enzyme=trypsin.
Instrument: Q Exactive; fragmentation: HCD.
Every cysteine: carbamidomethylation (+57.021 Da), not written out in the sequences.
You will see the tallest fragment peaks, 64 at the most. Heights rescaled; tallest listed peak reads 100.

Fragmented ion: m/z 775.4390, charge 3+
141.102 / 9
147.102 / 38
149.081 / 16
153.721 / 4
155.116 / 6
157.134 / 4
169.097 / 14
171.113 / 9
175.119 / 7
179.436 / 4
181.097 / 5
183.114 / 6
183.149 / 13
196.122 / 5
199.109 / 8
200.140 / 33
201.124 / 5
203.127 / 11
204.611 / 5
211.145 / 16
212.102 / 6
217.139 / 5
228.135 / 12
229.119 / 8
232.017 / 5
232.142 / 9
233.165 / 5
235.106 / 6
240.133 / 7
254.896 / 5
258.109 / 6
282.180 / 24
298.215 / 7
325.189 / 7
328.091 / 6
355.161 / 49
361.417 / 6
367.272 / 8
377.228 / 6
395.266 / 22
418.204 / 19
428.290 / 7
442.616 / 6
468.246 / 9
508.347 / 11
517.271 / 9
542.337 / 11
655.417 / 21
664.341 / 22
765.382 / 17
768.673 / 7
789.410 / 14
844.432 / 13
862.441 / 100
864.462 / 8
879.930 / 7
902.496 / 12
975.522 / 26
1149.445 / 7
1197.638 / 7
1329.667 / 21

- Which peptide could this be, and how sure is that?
  * NLPIALIFLPAADIPTFVGEGR (confident, 99%)

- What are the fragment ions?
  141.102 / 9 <unassigned>
147.102 / 38 <unassigned>
149.081 / 16 <unassigned>
153.721 / 4 <unassigned>
155.116 / 6 <unassigned>
157.134 / 4 <unassigned>
169.097 / 14 <unassigned>
171.113 / 9 <unassigned>
175.119 / 7 <y1+>
179.436 / 4 <unassigned>
181.097 / 5 <y3++>
183.114 / 6 <unassigned>
183.149 / 13 <unassigned>
196.122 / 5 <unassigned>
199.109 / 8 <unassigned>
200.140 / 33 <a2+>
201.124 / 5 <unassigned>
203.127 / 11 <unassigned>
204.611 / 5 <unassigned>
211.145 / 16 <unassigned>
212.102 / 6 <unassigned>
217.139 / 5 <unassigned>
228.135 / 12 <b2+>
229.119 / 8 <unassigned>
232.017 / 5 <unassigned>
232.142 / 9 <y2+>
233.165 / 5 <unassigned>
235.106 / 6 <unassigned>
240.133 / 7 <internal PAA>
254.896 / 5 <unassigned>
258.109 / 6 <internal AAD>
282.180 / 24 <internal PIA>
298.215 / 7 <internal IAL>
325.189 / 7 <b3+>
328.091 / 6 <unassigned>
355.161 / 49 <internal PAAD>
361.417 / 6 <unassigned>
367.272 / 8 <unassigned>
377.228 / 6 <unassigned>
395.266 / 22 <internal LPIA>
418.204 / 19 <y4+>
428.290 / 7 <unassigned>
442.616 / 6 <unassigned>
468.246 / 9 <internal PAADI>
508.347 / 11 <internal PIALI>
517.271 / 9 <y5+>
542.337 / 11 <unassigned>
655.417 / 21 <internal PIALIF>
664.341 / 22 <y6+>
765.382 / 17 <y7+>
768.673 / 7 <unassigned>
789.410 / 14 <unassigned>
844.432 / 13 <y8-H2O+>
862.441 / 100 <y8+>
864.462 / 8 <unassigned>
879.930 / 7 <unassigned>
902.496 / 12 <unassigned>
975.522 / 26 <y9+>
1149.445 / 7 <unassigned>
1197.638 / 7 <unassigned>
1329.667 / 21 <y13+>